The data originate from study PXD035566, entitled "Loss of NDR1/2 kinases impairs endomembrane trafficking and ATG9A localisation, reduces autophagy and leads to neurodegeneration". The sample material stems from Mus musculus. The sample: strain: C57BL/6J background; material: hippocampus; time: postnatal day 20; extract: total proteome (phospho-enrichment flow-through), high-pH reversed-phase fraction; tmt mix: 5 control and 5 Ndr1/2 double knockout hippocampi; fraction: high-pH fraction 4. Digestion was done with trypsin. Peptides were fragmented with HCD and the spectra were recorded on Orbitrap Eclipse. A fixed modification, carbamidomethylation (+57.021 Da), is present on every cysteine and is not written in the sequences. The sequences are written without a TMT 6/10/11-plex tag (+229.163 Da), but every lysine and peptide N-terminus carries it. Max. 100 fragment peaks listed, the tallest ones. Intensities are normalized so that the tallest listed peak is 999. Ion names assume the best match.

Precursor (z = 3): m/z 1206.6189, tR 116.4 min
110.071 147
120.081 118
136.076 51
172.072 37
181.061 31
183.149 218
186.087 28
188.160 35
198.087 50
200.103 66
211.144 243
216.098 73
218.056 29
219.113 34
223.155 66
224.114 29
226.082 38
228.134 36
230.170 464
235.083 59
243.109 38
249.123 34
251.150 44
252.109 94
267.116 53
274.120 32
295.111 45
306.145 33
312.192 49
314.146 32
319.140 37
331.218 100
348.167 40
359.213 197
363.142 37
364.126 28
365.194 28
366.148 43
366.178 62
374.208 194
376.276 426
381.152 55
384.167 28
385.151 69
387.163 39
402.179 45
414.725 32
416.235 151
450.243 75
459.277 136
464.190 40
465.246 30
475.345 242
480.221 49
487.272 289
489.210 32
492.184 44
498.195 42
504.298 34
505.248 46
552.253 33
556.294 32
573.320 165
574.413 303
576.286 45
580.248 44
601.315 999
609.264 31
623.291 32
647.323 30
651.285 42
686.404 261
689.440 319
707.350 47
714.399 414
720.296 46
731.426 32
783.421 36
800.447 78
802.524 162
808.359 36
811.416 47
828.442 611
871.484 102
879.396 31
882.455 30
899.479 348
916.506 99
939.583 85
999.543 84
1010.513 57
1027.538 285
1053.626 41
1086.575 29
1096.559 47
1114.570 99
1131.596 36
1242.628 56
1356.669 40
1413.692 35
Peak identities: imm(H) = 110.071; imm(F) = 120.081; imm(Y) = 136.076; internal-NG = 172.072; internal-PL-CO = 183.149; internal-AN = 186.087; internal-QS-H2O = 198.087; internal-AQ = 200.103; internal-PL = 211.144; internal-QS = 216.098; internal-HI-CO = 223.155; internal-NH-CO = 224.114; internal-NI = 228.134; intact tag = 230.170; internal-QN = 243.109; internal-FT = 249.123; internal-HI = 251.150; internal-NH = 252.109; internal-YM-CO = 267.116; internal-MAA = 274.120; internal-YM = 295.111; internal-GFT = 306.145; internal-TPL = 312.192; internal-NAQ = 314.146; internal-NGF = 319.140; a1 = 331.218; b1 = 359.213; internal-ENH-H2O = 363.142; internal-NHI = 365.194; internal-YMA = 366.148; internal-HID = 366.178; internal-PLY = 374.208; y1 = 376.276; internal-ENH = 381.152; internal-SQNG = 387.163; internal-MAAQ = 402.179; b2 = 416.235; a3 = 459.277; internal-HIDV = 465.246; y2 = 475.345; internal-NHID = 480.221; b3 = 487.272; internal-PLYM = 505.248; a4 = 573.320; y3 = 574.413; internal-PLYMA = 576.286; b4 = 601.315; internal-PLYMAA = 647.323; a5 = 686.404; y4 = 689.440; b5 = 714.399; y12-H2O 2+ = 783.421; a6 = 800.447; y5 = 802.524; b6-NH3 = 811.416; b6 = 828.442; a7 = 871.484; b7-NH3 = 882.455; b7 = 899.479; y6 = 939.583; a8 = 999.543; b8-NH3 = 1010.513; b8 = 1027.538; y7 = 1053.626; a9 = 1086.575; b9-H2O = 1096.559; b9 = 1114.570; y18 2+ = 1131.596; b10 = 1242.628; b11 = 1356.669; b12 = 1413.692
Putative IDs: {"EGANINAQSQNGFTPLYMAAQENHIDVVK": 0.99}
Calculated mass: 3616.8350 Da
Bonds covered: 19 of 28
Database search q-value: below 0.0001
From protein: Ankyrin-2 (Ank2, Q8C8R3)
Residues whose order the peaks leave open: F13-E22